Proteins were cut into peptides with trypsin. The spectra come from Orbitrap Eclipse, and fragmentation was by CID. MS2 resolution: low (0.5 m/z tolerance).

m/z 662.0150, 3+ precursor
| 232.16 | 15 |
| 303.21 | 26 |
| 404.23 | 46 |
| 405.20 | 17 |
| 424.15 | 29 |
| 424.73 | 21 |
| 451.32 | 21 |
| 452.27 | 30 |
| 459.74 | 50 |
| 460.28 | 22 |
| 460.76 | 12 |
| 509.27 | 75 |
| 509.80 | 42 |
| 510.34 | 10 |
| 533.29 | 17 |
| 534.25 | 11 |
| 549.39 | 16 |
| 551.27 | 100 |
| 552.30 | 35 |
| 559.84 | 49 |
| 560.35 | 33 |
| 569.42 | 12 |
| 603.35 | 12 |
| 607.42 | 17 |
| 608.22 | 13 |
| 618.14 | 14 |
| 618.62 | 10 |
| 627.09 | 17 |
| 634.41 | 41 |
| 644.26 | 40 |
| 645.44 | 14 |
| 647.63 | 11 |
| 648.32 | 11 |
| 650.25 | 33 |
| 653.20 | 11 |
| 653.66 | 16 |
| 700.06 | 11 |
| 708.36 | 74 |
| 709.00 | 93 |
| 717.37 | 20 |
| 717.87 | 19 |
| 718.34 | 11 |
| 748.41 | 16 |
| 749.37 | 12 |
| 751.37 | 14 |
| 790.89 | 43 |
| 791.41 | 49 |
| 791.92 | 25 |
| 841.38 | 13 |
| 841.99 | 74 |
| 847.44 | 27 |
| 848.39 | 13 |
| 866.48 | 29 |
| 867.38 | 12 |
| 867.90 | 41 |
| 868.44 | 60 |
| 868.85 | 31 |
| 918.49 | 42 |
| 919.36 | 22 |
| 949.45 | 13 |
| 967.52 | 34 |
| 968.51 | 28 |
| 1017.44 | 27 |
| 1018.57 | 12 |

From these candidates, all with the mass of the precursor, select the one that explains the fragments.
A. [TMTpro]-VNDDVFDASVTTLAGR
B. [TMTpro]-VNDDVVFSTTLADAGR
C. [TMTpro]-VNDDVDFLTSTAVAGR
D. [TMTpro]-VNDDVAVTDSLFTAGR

Option D. Compare the matched b and y ions: 10 for A, 8 for B, 8 for C and 15 for D.

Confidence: very strong, 99%
Peaks accounted for:
232.16 y2
303.21 y3
404.23 y4
405.20 y4 iso1
533.29 y5-H2O
551.27 y5
552.30 y5 iso1
559.84 b8(2+)
569.42 y11(2+)
708.36 b11-H2O(2+)
717.37 b11(2+)
748.41 b4
751.37 y7
790.89 y15(2+) or b12(2+)
841.38 b13(2+)
847.44 b5
848.39 b5 iso1
866.48 y8
867.38 y8 iso1
867.90 b14-H2O(2+)
918.49 b6
919.36 b6 iso1
967.52 y9